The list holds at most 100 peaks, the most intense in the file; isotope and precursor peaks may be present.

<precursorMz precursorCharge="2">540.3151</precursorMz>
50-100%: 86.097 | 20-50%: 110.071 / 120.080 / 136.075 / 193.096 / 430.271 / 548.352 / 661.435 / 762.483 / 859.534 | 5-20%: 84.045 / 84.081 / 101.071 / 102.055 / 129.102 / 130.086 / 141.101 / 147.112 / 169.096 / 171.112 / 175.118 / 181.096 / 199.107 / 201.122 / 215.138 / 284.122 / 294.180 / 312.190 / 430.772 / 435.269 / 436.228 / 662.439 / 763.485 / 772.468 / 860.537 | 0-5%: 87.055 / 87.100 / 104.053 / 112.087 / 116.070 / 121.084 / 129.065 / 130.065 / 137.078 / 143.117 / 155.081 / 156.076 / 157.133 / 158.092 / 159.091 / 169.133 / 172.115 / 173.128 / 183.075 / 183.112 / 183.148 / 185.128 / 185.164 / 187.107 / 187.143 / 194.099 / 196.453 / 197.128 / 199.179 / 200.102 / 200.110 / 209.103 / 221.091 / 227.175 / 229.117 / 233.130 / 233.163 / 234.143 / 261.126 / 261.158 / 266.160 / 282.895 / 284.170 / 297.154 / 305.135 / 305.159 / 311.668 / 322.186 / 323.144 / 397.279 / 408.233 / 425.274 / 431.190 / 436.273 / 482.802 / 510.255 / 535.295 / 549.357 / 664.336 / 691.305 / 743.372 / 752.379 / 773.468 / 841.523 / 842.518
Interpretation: GYPTLLIFR, probability 99%
Monoisotopic mass: 1078.6175 Da; Share of listed intensity explained: 69%; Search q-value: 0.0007; Protein: protein disulfide-isomerase (TXNDC5, A0A671VRA8); Protein positions: 397-405
Peak labels: imm. L/I = 86.097, imm. L/I iso1 = 87.100, imm. R-NH3 = 112.087, imm. F = 120.080, imm. F iso1 = 121.084, imm. Y = 136.075, imm. Y iso1 = 137.078, y1-NH3 = 158.092, int. PT-CO = 171.112, int. PT-CO iso1 = 172.115, y1 = 175.118, int. PT-H2O = 181.096, int. TL-CO = 187.143, a2 = 193.096, a2 iso1 = 194.099, int. TL-H2O = 197.128, int. PT = 199.107, int. LL-CO = 199.179, int. PT iso1 = 200.110, int. TL = 215.138, b2 = 221.091, int. LL = 227.175, int. IF-CO = 233.163, int. IF = 261.158, int. PTL-H2O = 294.180, y2-NH3 = 305.159, int. PTL = 312.190, y2 = 322.186, int. PTLL = 425.274, y7^2+ = 430.271, y7^2+ iso1 = 430.772, y3 = 435.269, y3 iso1 = 436.273, y4 = 548.352, y4 iso1 = 549.357, y5 = 661.435, y5 iso1 = 662.439, y6 = 762.483, y6 iso1 = 763.485, y7-H2O = 841.523, y7 = 859.534, y7 iso1 = 860.537

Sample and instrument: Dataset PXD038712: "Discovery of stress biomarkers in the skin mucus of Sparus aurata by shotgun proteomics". The sample is from Sparus aurata. Sample conditions: material: skin mucus; treatment: repeated net-handling. Protease: trypsin. Recorded on Q Exactive.